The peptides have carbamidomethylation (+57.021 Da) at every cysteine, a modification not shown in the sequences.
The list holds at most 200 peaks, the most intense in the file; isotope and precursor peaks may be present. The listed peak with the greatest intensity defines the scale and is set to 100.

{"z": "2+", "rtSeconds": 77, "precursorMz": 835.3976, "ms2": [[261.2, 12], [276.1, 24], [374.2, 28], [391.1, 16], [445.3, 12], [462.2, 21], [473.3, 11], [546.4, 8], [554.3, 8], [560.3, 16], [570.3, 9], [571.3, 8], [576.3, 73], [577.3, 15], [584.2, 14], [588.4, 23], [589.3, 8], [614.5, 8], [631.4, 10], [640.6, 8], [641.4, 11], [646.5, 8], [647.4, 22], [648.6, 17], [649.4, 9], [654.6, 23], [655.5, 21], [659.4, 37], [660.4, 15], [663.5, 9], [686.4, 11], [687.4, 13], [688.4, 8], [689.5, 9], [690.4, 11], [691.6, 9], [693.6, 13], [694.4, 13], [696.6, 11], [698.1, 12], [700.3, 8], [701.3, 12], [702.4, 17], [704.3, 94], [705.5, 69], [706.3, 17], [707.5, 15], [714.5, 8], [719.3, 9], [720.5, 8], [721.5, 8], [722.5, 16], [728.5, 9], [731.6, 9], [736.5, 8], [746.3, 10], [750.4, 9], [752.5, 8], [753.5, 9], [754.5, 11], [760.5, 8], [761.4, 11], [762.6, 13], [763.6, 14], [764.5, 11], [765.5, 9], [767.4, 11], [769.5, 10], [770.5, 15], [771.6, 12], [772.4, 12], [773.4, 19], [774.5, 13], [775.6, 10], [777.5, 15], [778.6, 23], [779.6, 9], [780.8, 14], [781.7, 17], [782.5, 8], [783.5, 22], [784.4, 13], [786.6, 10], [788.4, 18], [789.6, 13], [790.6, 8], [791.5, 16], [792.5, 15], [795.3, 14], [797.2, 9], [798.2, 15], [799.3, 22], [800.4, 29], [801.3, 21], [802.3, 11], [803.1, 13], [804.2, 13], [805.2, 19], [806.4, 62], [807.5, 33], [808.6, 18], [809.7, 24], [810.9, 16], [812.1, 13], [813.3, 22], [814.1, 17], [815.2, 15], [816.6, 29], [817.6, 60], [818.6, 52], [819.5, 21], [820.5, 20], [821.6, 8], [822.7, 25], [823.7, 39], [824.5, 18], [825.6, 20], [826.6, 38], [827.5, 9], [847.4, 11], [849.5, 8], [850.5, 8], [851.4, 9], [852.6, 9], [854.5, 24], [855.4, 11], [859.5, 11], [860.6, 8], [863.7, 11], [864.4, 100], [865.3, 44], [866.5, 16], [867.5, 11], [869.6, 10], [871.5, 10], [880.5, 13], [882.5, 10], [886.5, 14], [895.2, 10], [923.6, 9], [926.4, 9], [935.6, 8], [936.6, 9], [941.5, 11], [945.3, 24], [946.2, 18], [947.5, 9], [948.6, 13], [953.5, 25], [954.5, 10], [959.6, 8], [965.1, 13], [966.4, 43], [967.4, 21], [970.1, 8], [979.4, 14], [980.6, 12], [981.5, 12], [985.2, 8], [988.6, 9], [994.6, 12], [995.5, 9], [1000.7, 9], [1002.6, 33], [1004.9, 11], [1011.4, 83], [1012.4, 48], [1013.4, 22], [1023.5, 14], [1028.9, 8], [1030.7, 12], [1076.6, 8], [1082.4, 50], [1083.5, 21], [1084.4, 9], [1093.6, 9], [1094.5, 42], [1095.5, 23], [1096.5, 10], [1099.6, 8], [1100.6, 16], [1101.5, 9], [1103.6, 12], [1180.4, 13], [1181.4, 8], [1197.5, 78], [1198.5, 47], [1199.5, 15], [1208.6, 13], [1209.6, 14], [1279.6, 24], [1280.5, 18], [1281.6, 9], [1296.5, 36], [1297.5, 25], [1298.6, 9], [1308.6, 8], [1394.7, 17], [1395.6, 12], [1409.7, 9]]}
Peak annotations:
- y8, 864.4
- y7, 704.3
- y9, 1011.4
- y11, 1197.5
- y5, 576.3
- b7, 806.4
- y10, 1082.4
- y9 isotope, 1012.4
- y11 isotope, 1198.5
- y8 isotope, 865.3
- b8, 966.4
- b10, 1094.5
- parent-H2O^2+, 826.6
- b6, 659.4
- y12, 1296.5
- b7 isotope, 807.5
- b3, 374.2
- y12 isotope, 1297.5
- b12, 1279.6
- y2, 276.1
- b5, 588.4
- b10 isotope, 1095.5
- y6, 647.4
- y10 isotope, 1083.5
- b8 isotope, 967.4
- y4, 462.2
- b12 isotope, 1280.5
- b7-H2O, 788.4
- b13, 1394.7
- a5, 560.3
- y3, 391.1
- b6 isotope, 660.4
- y5 isotope, 577.3
- b9, 1023.5
- b11, 1208.6
- b2, 261.2
- b13 isotope, 1395.6
- b4, 473.3
- a6, 631.4
- b5-H2O, 570.3
- y13, 1409.7
- b5 isotope, 589.3
Best hit: LFIVDAFCGANADTR (prob. 99%)
Modified residues: only the fixed ones
Formula: C73H112N20O23S
Precursor error: -7.4 ppm
Share of listed intensity explained: 38%
Bonds covered: 12 of 14
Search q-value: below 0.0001
Observed mass: 1668.781 Da
Order not fixed by the main ion series: L1-F2, T14-R15

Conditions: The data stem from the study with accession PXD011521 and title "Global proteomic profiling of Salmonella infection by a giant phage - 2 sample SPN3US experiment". Proteins were proteolysed with trypsin. MS/MS acquired on LTQ Orbitrap Velos. MS2 resolution: low (0.5 m/z tolerance).